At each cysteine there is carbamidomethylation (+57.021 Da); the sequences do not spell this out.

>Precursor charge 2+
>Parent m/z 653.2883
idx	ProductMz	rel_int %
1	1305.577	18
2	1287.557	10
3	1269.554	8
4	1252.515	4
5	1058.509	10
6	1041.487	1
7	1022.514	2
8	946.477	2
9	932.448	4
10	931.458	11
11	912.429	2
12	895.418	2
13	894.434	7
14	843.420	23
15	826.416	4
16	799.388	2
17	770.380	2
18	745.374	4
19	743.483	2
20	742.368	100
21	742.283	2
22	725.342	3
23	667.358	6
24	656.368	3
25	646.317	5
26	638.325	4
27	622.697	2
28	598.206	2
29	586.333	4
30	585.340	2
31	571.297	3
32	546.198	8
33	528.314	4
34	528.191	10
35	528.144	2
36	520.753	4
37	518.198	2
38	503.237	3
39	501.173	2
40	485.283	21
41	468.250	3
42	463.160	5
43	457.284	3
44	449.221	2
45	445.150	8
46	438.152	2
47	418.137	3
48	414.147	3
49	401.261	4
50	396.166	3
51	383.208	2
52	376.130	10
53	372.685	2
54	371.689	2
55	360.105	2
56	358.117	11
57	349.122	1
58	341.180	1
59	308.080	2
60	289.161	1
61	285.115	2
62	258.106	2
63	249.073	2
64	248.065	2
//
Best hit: CSQSTPCPVNR 0.99
Formula: C50H84N18O19S2 | Calculated monoisotopic mass: 1304.5602 Da | Precursor mass error: +1.4 ppm | Backbone bonds with an ion: 6 of 10 | Species: Homo sapiens | Residues the ladder does not order: C1-S2, P6-C7, P8-V9, N10-R11
Peak labels:
742.368,y6
843.420,y7
485.283,y4
1305.577,parent
358.117,b3-H2O
376.130,b3
1058.509,y9
546.198,b5-H2O
445.150,b4-H2O
463.160,b4
520.753,y9-H2O++
468.250,y4-NH3
725.342,y6-NH3
912.429,y8-H2O
248.065,b2
371.689,y6++
289.161,y2
1041.487,y9-NH3

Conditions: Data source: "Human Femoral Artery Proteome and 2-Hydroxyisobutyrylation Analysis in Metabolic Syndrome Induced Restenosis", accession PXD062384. organism=Homo sapiens. Proteins were subjected to digestion with trypsin. Instrument: timsTOF Pro. Processing: isotope clusters collapsed and converted to charge 1; other peaks left as measured.